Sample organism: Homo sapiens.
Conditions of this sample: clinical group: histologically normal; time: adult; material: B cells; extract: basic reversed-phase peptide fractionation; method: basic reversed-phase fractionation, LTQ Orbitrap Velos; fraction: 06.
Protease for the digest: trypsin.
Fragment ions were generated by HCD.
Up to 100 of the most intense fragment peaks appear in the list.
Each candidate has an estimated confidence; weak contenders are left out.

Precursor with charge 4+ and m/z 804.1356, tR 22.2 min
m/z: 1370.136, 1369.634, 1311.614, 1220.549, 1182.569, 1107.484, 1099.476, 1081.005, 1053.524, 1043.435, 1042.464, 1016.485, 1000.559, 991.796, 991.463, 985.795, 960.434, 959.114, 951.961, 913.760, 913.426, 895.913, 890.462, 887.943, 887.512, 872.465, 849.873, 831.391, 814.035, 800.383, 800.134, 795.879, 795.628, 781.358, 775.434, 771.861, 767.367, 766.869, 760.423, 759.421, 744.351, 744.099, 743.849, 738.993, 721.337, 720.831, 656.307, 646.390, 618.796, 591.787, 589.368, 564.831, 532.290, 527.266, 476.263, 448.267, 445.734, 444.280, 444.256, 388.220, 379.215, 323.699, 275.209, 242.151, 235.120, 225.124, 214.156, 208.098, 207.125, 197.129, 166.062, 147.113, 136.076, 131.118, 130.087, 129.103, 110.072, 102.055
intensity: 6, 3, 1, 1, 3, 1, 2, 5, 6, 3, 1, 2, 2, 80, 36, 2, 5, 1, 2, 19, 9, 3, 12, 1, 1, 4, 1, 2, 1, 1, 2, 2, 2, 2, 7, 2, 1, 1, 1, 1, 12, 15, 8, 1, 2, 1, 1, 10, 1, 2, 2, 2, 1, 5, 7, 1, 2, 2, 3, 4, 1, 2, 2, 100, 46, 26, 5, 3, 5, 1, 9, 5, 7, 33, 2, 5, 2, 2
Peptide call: LQPHPGLEKKEEEEEEEEYDEGSNLKK [0.99]
Modifications: none; Molecular formula: C137H213N35O54; Calculated mass: 3212.4997 Da; Precursor error: +4.2 ppm; Matched intensity: 85%; Protein: Malectin (MLEC, Q14165); Species: Homo sapiens; Observed mass: 3212.513 Da; Order not shown by the fragments: L1-Q2, P5-E8, S23-L25
Identified fragments:
ion	m/z
b2	242.15
y25(3+) iso1	991.80
int PH	235.12
y25(3+)	991.46
b2-NH3	225.12
y23(3+) iso1	913.76
y25(4+) iso1	744.10
y25(4+) iso2	744.35
y8	890.46
y6	646.39
y23(3+)	913.43
y25(4+)	743.85
y7	775.43
Imm-Y	136.08
b4	476.26
y9	1053.52
y23(2+) iso1	1370.14
y1-H2O	129.10
y9(2+)	527.27
a2	214.16
y1	147.11
b18(2+)	1081.01
int PH-CO	207.13
y7(2+)	388.22
b8	872.47
y23(2+)	1369.63
y10	1182.57
y17(2+)	1043.44
y10(2+)	591.79
y8(2+)	445.73
y2	275.21
Imm-E	102.06
b17(2+)	1016.49
y19(3+)	781.36
y6(2+)	323.70
y1-NH3	130.09
b16(2+)	951.96
Imm-H	110.07
b10(2+)	564.83
y5	589.37
b9	1000.56
y7-H2O(2+)	379.22
y11(2+)	656.31
a4	448.27
y11	1311.61
y18(2+)	1107.48
y24(3+)	959.11
y12(2+)	720.83
y5(3+)	197.13
y14(2+)	849.87